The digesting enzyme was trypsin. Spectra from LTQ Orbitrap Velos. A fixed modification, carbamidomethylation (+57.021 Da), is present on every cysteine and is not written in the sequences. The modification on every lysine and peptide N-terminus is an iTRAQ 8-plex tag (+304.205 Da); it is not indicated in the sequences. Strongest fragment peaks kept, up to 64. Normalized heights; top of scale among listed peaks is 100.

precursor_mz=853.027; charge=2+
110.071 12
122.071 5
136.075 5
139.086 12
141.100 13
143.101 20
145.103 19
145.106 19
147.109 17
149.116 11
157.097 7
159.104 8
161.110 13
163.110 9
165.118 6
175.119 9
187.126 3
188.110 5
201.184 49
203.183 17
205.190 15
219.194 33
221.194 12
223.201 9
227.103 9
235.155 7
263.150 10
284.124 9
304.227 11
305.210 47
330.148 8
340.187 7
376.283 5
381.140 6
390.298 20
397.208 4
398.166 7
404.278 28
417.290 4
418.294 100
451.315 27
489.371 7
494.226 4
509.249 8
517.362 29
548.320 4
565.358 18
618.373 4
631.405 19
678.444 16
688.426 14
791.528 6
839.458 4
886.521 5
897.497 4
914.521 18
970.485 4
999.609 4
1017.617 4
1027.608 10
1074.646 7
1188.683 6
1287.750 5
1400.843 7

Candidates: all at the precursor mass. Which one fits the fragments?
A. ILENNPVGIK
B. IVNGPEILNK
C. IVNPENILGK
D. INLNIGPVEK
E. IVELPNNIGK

B: IVNGPEILNK. In terms of matched b and y ions, the counts are 3 for A, 14 for B, 7 for C, 3 for D and 5 for E.

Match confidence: confident, 99%
Assigned peaks: y1 at 451.315, y2 at 565.358, y3 at 678.444, y4 at 791.528, y6 at 1017.617, y7 at 1074.646, y8 at 1188.683, y9 at 1287.750, b1 at 418.294, b2 at 517.362, b3 at 631.405, b4 at 688.426, b6 at 914.521, b7 at 1027.608, y6-18 at 999.609, b6-17 at 897.497, a1 at 390.298, a2 at 489.371, a6 at 886.521, internal GPE at 284.124, internal PEI at 340.187, internal GPEI at 397.208, internal NGPE at 398.166, cleaved tag at 305.210